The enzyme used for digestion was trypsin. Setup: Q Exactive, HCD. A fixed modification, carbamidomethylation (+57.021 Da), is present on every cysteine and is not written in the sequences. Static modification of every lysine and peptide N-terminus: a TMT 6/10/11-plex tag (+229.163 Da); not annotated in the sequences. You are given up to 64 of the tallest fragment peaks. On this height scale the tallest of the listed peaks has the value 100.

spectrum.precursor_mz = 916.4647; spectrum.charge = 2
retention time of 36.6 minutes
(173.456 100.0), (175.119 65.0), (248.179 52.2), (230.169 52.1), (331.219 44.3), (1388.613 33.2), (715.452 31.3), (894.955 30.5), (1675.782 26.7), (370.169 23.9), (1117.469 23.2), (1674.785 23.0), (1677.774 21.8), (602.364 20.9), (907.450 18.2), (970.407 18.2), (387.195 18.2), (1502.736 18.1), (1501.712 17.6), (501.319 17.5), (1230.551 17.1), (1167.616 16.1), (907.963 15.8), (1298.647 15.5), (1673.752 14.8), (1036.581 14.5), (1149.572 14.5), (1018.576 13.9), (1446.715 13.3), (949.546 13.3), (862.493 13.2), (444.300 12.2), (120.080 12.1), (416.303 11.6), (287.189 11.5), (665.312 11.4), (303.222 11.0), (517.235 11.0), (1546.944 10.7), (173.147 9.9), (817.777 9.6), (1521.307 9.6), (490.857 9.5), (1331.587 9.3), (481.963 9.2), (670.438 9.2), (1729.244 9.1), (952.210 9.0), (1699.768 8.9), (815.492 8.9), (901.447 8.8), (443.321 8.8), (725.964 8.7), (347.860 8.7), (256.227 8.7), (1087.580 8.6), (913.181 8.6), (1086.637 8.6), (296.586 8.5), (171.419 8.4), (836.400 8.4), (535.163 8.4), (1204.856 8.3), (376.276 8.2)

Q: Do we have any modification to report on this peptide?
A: No modification to report.

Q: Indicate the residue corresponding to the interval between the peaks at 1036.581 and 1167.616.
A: Gap 131.035: methionine (M), residue mass 131.040.

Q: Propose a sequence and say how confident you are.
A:
  TLGTLFSSMMFPDR (confidence 99%)

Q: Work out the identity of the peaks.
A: y(1) +R at 175.119 | y(3) +PD at 387.195 | y(5) +MF at 665.312 | y(8) +SSM at 970.407 | y(9) +F at 1117.469 | y(10) +L at 1230.551 | y(11) +T at 1331.587 | y(12) +G at 1388.613 | y(13) +L at 1501.712 | b(1) +T at 331.219 | b(2) +L at 444.300 | b(3) +G at 501.319 | b(4) +T at 602.364 | b(5) +L at 715.452 | b(7) +FS at 949.546 | b(8) +S at 1036.581 | b(9) +M at 1167.616 | b(10) +M at 1298.647 | y(3)-NH3 at 370.169 | y(4)-NH3 at 517.235 | b(8)-H2O at 1018.576 | a(1) at 303.222 | a(2) at 416.303 | parent-H2O 2+ at 907.450 | parent-NH3 2+ at 907.963 | immonium F at 120.080 | tag ion at 230.169

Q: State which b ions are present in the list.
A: b1, b2, b3, b4, b5, b7, b8, b9 and b10.

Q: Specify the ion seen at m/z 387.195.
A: m/z 387.195 corresponds to y(3), i.e. the last 3 residues (PDR), charge 1+.

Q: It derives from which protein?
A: Protoporphyrinogen oxidase 2, chloroplastic/mitochondrial (PPOX2, Q8S9J1), residues 370 to 383 (other genes whose proteins hold it: 3).

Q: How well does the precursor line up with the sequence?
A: The m/z should be 916.4678 in theory, so the error is -3.4 ppm.